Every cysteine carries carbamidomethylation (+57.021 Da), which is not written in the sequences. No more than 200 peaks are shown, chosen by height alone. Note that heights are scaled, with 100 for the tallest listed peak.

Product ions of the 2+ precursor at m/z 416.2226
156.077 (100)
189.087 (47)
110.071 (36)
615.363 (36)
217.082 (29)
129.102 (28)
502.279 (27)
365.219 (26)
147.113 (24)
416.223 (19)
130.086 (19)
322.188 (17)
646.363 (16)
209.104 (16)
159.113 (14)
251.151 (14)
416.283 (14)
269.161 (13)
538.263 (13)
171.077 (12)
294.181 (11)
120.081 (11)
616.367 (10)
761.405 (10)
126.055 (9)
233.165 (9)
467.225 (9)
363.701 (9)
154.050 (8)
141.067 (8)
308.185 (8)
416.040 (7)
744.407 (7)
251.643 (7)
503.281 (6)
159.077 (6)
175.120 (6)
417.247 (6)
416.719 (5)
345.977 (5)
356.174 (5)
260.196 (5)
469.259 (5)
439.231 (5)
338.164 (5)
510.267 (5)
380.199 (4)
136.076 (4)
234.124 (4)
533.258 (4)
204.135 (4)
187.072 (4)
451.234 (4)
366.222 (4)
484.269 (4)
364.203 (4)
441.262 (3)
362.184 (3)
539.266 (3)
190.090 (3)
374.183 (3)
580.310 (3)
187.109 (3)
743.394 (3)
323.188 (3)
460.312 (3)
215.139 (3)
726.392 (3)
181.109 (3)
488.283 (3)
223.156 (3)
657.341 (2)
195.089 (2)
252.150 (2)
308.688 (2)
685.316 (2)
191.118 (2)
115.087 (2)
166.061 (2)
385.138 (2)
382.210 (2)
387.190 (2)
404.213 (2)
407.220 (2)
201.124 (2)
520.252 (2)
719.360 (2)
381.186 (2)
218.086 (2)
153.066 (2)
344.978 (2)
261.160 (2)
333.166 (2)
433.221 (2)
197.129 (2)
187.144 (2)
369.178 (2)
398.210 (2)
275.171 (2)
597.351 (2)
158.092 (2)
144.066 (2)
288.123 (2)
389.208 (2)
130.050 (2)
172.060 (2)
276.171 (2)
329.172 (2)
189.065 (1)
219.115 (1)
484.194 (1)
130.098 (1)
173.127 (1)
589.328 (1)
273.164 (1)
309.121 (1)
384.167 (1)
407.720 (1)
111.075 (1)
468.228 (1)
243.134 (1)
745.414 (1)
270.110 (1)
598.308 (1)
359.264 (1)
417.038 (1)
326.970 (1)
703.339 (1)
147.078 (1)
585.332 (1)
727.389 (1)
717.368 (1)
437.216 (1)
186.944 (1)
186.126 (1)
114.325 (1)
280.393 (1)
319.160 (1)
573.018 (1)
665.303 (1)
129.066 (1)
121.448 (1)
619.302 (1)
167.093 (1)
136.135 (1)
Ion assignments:
- a2, 189.087
- imm. H, 110.071
- y5, 615.363
- b2, 217.082
- y1-H2O, 129.102
- y4, 502.279
- y3, 365.219
- y1, 147.113
- precursor^2, 416.223
- y1-NH3, 130.086
- internal LHA, 322.188
- internal HA, 209.104
- internal LH, 251.151
- b5, 538.263
- y2, 294.181
- imm. F, 120.081
- y5 13C, 616.367
- b4, 467.225
- y6-H2O^2, 363.701
- y5^2, 308.185
- y6, 744.407
- y4^2, 251.643
- y4 13C, 503.281
- internal HAF, 356.174
- internal LHAF, 469.259
- a4, 439.231
- a5, 510.267
- internal ELHA, 451.234
- y3 13C, 366.222
- y4-H2O, 484.269
- y6-H2O^2 13C, 364.203
- b5 13C, 539.266
- a2 13C, 190.090
- internal LHA 13C, 323.188
- internal EL-CO, 215.139
- y6-H2O, 726.392
- internal HA-CO, 181.109
- internal LH-CO, 223.156
- y5^2 13C, 308.688
- internal AF-CO, 191.118
- precursor-H2O^2, 407.220
- b5-H2O, 520.252
- b2 13C, 218.086
- y2-H2O, 276.171
- internal AF, 219.115
- precursor-H2O^2 13C, 407.720
- imm. H 13C, 111.075
- b4 13C, 468.228
- internal EL, 243.134
- y6 13C, 745.414
- y6-H2O 13C, 727.389
First choice: SELHAFK
Est. probability: 99%
Also possible: none found
Molecular formula: C38H58N10O11
Error: +2.4 ppm
Share of listed intensity explained: 56%
Bond coverage: 6 of 6
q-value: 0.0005
Stretches of unproven order: none

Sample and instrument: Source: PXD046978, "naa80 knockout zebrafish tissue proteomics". Species sampled: Danio rerio. Sample details: material: gut; genotype: wild type. The protease here was trypsin. Tandem mass spectra were obtained on Orbitrap Exploris 480 by means of HCD fragmentation.